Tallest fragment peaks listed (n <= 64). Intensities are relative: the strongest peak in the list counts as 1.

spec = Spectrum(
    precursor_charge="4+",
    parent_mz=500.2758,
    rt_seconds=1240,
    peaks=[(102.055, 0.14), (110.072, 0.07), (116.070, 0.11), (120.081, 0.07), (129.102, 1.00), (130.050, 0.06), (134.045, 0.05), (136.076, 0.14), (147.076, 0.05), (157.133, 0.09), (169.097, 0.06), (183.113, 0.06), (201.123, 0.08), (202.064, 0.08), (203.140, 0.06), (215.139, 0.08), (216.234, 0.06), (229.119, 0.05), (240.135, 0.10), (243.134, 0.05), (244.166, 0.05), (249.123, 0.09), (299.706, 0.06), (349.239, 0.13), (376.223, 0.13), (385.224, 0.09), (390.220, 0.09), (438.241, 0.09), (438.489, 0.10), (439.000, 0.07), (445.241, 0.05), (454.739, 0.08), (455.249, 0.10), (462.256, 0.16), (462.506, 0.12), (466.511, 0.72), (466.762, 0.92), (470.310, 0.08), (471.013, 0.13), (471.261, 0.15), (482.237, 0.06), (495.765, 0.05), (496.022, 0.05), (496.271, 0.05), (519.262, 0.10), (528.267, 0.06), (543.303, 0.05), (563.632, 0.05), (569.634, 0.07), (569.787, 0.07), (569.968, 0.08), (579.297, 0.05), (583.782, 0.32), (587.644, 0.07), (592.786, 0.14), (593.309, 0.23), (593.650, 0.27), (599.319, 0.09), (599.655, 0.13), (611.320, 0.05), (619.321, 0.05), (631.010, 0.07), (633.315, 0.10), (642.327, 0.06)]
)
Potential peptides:
  EFKRHVEEEVKAKNALA 0.90
Modified residues: none | Elemental formula: C88H144N26O27 | Calculated monoisotopic mass: 1997.0694 Da | Precursor mass error: +2.3 ppm | Backbone bonds with an ion: 4 of 16 | Observed mass: 1997.074 Da | Residues the ladder does not order: E1-E8, K11-A15, L16-A17
Fragment annotation:
  102.055 a1
  110.072 Imm-H
  120.081 Imm-F
  203.140 y2
  249.123 a2
  390.220 b6-H2O++
  454.739 b7-H2O++
  495.765 p-H2O++++
  496.022 p-NH3++++
  496.271 p-NH3++++ iso1
  519.262 b8-H2O++
  528.267 b8++
  543.303 b4-H2O
  583.782 b9-H2O++
  592.786 b9++
  599.319 b15+++
  599.655 b15+++ iso1
  633.315 b10-H2O++
  642.327 b10++

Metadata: The material is from Siniperca chuatsi. Fish homogenised in 0.01 M HCl, ethanol precipitation of protein, desalting, lyophilisation, Oasis HLB and MCX cleanup; Easy-nLC 1200 C18 90 min gradient, Q Exactive HF-X positive mode, m/z 350-1500, data-dependent top-20 MS/MS. Sample details: material: fermented fish (Chouguiyu); treatment: spontaneous fermentation; time: 8 days fermentation; extract: peptide extract (0.01 M HCl, ethanol deproteinised). Digestion enzyme: none used. Fragmented using HCD.